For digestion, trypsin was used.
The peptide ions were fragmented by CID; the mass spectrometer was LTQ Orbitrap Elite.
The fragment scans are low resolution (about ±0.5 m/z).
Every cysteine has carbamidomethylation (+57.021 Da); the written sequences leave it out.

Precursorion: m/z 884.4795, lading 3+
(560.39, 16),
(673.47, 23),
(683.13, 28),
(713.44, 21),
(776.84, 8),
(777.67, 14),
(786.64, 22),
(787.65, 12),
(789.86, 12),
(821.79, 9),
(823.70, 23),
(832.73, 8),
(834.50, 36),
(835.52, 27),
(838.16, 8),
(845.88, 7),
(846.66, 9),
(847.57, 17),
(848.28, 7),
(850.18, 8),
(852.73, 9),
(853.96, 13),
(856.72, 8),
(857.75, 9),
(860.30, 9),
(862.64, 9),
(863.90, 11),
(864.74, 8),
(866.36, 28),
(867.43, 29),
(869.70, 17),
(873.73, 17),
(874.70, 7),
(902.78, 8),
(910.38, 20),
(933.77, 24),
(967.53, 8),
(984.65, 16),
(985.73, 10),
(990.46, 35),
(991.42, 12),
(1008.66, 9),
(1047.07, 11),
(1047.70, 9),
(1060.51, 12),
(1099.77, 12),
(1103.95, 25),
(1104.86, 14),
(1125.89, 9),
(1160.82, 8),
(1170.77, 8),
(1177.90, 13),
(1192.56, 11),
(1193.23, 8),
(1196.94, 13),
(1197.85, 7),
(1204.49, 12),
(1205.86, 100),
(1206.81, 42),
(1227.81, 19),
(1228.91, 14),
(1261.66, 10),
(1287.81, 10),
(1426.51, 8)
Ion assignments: y6+ = 560.39 | y7+ = 673.47 | y14++ = 683.13 | b16++ = 776.84 | y8+ = 786.64 | y8+ iso1 = 787.65 | y17++ = 823.70 | b8+ or b17++ = 834.50 | b19++ = 933.77 | y10+ = 984.65 | y10+ iso1 = 985.73 | b20++ = 990.46 | y11+ = 1099.77 | y23++ = 1103.95 | b23++ = 1125.89 | y12+ = 1170.77 | y25++ = 1205.86 | y13+ = 1227.81 | y13+ iso1 = 1228.91 | b13+ = 1287.81
Likeliest peptide: IKGFSGEDATPALHGADVVLISAGVAR
Assignment confidence: 99%
Modifications: none
Calculated monoisotopic mass: 2650.4079 Da
Precursor mass error: +3.3 ppm
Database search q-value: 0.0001